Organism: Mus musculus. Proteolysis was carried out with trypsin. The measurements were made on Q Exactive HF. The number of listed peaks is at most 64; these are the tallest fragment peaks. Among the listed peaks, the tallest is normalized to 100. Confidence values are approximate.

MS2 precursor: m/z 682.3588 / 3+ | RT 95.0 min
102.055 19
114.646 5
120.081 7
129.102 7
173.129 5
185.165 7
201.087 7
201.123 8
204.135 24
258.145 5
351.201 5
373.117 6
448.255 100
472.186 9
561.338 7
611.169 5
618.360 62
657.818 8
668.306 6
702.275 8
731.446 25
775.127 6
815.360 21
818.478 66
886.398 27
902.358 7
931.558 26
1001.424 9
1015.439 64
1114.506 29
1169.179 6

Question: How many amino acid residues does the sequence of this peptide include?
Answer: 19 residues.

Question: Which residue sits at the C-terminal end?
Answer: K = lysine.

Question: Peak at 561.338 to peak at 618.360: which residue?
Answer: The separation is 57.022, consistent with glycine (G) at residue mass 57.021.

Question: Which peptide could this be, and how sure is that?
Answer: IPC[Carbamidomethyl]DVTEAEVISLGLPFGK
How sure: secure

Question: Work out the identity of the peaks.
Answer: {"Imm-E": 102.055, "Imm-F": 120.081, "y1-H2O": 129.102, "int(VT-CO)": 173.129, "int(EA)": 201.087, "int(VT)": 201.123, "y2": 204.135, "int(SLG)": 258.145, "y3": 351.201, "int(PC[Carbamidomethyl]D)": 373.117, "y4": 448.255, "int(PC[Carbamidomethyl]DV)": 472.186, "y5": 561.338, "y6": 618.360, "b6-H2O": 668.306, "int(PC[Carbamidomethyl]DVTE)": 702.275, "y7": 731.446, "b7": 815.360, "y8": 818.478, "b8": 886.398, "y9": 931.558, "b9": 1015.439, "b10": 1114.506}

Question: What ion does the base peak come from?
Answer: That peak, m/z 448.255, is y4: the last 4 residues (PFGK), charge 1+.

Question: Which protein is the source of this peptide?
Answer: Polypyrimidine tract-binding protein 3 (Ptbp3, Q8BHD7), residues 37 to 55.